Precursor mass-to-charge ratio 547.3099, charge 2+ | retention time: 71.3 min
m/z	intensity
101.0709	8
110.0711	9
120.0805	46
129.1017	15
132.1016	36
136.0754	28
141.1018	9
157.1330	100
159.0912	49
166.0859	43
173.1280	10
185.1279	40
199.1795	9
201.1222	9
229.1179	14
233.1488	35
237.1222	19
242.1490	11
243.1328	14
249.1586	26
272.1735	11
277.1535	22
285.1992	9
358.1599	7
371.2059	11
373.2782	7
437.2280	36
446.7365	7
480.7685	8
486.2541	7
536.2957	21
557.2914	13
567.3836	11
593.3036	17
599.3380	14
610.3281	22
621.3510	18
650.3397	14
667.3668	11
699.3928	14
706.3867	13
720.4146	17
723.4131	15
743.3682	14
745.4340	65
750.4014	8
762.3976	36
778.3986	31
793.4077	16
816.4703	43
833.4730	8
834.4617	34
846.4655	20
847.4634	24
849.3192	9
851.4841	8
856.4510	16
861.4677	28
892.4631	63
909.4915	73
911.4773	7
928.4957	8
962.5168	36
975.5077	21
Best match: ALWLHVNQL (prob. 99%)
Matched intensity: 46%; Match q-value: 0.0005; Residues the ladder does not order: A1-L2
Peak assignments: 101.0709: imm Q, 110.0711: imm H, 132.1016: y1, 157.1330: a2, 159.0912: imm W, 185.1279: b2, 242.1490: y2-H2O, 243.1328: y2-NH3, 371.2059: b3, 437.2280: internal WLH, 446.7365: y7-NH3(2+), 536.2957: internal WLHV, 593.3036: y5-NH3, 610.3281: y5, 621.3510: b5, 706.3867: y6-NH3, 720.4146: b6, 723.4131: y6, 834.4617: b7, 892.4631: y7-NH3, 909.4915: y7, 962.5168: b8

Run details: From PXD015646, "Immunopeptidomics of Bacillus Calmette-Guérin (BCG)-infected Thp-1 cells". Recorded for this sample: organism: Homo sapiens infected with Mycobacterium bovis BCG; strain: THP-1; material: macrophage-like cells (PMA-differentiated); treatment: infection with BCG-GFP; extract: HLA class I-bound peptides (W6/32 immunoprecipitation); fraction: pooled odd HPLC fractions. Enzyme field: none; sample not digested. The data come from Orbitrap Fusion Lumos.